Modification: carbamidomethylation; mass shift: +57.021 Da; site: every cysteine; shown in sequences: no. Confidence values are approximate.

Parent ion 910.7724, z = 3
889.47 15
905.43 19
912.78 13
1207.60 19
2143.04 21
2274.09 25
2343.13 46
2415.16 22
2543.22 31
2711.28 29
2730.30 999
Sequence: STQAAEDK(hib)EEESLHSIISNTEAVR (40%)
Observed mass: 2729.295 Da
Peaks accounted for: 2730.30 = parent, 2343.13 = y20, 2143.04 = y18, 1207.60 = y21²⁺, 889.47 = y8

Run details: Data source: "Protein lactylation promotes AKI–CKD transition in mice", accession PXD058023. Sample origin: Mus musculus. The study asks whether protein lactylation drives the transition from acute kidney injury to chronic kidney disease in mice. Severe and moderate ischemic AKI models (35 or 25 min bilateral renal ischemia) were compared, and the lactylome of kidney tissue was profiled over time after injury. Sample details: material: kidney. Digestion: trypsin. Data acquired on timsTOF Pro. Charge deconvolution was applied to those fragments whose charge was readable.